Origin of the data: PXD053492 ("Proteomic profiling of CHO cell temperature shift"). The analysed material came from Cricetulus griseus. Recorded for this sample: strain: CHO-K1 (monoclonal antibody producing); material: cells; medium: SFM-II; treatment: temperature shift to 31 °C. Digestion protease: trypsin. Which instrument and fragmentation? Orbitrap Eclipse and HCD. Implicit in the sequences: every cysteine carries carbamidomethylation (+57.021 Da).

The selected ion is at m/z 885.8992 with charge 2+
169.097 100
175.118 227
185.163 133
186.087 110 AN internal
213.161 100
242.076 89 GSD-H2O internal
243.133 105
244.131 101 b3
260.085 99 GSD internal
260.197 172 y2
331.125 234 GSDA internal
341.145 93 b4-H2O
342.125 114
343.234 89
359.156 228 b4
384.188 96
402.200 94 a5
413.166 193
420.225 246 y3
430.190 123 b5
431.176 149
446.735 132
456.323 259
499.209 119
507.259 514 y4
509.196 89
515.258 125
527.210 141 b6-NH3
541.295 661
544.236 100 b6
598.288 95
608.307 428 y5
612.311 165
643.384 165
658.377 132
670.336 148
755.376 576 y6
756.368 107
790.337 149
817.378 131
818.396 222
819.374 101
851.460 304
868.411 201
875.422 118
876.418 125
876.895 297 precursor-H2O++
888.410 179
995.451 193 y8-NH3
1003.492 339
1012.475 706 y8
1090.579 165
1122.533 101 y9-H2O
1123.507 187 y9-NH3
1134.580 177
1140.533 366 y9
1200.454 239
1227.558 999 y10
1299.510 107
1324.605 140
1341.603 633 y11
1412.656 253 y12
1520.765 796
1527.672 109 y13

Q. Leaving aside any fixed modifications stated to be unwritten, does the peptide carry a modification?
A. None.

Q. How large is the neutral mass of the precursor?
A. Mass (neutral) 1769.784 Da, computed as (m/z − 1.00728) × 2.

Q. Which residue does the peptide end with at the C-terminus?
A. Lysine (K)

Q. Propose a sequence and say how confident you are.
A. VGSDANSQQEFTSCLK
Certainty: 99%

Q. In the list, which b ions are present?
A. b3, b4, b5 and b6.

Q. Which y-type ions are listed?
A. y2, y3, y4, y5, y6, y8, y9, y10, y11, y12 and y13.